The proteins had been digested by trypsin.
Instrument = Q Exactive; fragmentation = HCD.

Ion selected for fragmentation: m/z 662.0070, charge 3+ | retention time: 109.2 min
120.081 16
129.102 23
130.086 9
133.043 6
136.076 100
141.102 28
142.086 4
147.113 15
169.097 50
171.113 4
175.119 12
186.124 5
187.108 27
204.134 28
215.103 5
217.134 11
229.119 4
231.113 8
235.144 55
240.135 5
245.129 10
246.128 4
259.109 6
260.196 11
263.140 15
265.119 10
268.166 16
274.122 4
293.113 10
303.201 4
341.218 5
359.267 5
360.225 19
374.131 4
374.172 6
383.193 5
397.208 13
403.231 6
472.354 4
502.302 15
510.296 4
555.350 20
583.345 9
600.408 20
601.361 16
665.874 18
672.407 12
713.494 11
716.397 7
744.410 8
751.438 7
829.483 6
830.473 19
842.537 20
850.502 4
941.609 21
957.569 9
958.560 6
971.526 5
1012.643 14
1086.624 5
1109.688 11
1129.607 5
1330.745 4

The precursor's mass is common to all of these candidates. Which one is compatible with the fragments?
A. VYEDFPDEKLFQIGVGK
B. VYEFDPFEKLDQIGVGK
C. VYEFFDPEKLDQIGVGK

B: VYEFDPFEKLDQIGVGK. Ion types: b and y; matched: 8 for A, 12 for B and 10 for C.

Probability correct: 99%
Peak assignments: 120.081 is imm F, 129.102 is y_1-H2O, 130.086 is y_1-NH3, 136.076 is imm Y, 147.113 is y_1, 171.113 is IG internal, 187.108 is y_2-NH3, 204.134 is y_2, 229.119 is LD internal, 235.144 is a_2, 245.129 is b_2-H2O, 263.140 is b_2, 265.119 is YE-CO internal, 293.113 is YE internal, 303.201 is y_3, 360.225 is y_4, 374.172 is b_3-H2O, 601.361 is y_6, 665.874 is y_12(2+), 716.397 is y_7, 829.483 is y_8, 957.569 is y_9, 1086.624 is y_10, 1330.745 is y_12
Another precursor seems to contribute: KGLATLC[+57.0215]IGGGQGTAVVVER (3+, m/z 662.70): 175.119 is y_1, 186.124 is b_2, 403.231 is y_3, 502.302 is y_4, 672.407 is y_6, 744.410 is b_7, 830.473 is y_8